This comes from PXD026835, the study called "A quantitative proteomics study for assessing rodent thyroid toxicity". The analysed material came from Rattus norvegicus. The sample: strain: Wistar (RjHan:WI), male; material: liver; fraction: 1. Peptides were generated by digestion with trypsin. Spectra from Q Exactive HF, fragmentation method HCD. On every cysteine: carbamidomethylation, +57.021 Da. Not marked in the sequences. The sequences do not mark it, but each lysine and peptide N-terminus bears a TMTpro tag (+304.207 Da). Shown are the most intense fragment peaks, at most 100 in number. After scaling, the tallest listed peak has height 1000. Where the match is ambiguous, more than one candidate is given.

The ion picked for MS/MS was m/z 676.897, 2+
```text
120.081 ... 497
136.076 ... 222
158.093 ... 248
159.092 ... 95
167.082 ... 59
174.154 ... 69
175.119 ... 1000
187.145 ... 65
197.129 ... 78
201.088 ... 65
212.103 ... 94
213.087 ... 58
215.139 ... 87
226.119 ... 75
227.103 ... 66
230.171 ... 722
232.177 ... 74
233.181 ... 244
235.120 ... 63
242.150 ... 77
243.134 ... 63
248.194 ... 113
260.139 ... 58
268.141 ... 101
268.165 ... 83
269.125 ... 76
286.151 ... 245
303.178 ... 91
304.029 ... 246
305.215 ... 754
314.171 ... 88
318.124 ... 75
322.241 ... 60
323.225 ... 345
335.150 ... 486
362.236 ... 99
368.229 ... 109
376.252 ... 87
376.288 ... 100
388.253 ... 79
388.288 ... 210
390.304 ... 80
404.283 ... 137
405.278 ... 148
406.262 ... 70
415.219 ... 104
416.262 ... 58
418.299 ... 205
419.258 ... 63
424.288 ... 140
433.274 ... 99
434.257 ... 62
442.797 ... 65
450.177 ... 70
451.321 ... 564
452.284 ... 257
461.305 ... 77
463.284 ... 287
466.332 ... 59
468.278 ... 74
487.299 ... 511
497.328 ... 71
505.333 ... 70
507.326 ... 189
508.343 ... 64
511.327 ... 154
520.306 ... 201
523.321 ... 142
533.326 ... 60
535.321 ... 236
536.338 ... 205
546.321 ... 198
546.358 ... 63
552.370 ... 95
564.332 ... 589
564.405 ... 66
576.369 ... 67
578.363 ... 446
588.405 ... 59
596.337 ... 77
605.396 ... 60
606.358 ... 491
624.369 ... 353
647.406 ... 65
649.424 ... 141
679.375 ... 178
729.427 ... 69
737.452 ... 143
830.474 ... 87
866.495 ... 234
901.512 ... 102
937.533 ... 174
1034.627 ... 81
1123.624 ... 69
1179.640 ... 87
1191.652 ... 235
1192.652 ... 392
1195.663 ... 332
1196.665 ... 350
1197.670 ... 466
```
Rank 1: FATIEAIQR (confidence 99%)
Formula: C55[13C]7H102N14[15N]2O17; Theoretical neutral mass: 1351.7784 Da; Share of listed intensity explained: 32%; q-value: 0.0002; Protein's organism: Rattus norvegicus; Order taken from the database: none
Peaks accounted for: 120.081 is imm(F), 158.093 is y(1)-NH3, 175.119 is y(1), 286.151 is y(2)-NH3, 303.178 is y(2), 305.215 is intact tag, 314.171 is int IEA, 415.219 is int ATIE, 416.262 is y(3), 424.288 is a(1), 452.284 is b(1), 487.299 is y(4), 523.321 is b(2), 606.358 is b(3)-H2O, 624.369 is b(3), 729.427 is y(6), 737.452 is b(4), 830.474 is y(7), 866.495 is b(5), 901.512 is y(8), 937.533 is b(6)